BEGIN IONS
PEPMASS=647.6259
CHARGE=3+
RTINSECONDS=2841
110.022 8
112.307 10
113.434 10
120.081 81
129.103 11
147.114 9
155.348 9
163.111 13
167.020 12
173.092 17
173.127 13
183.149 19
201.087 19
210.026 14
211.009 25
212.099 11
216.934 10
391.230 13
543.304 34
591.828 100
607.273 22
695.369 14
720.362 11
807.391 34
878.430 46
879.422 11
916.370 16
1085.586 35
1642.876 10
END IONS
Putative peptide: AESGQASGNNFASLEEAMK [strong, 90%]
PTMs: none | Formula: C79H125N23O32S | Error: -1.2 ppm | Share of listed intensity explained: 42% | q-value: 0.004 | Neutral mass: 1939.856 Da
Peak assignments:
147.11 y1
607.27 y5
720.36 y6
807.39 y7
878.43 y8
201.09 b2
916.37 b10
129.10 y1-H2O
173.09 a2
120.08 imm. F

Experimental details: Digestion was done with trypsin. MS/MS on Q Exactive, fragmentation by HCD.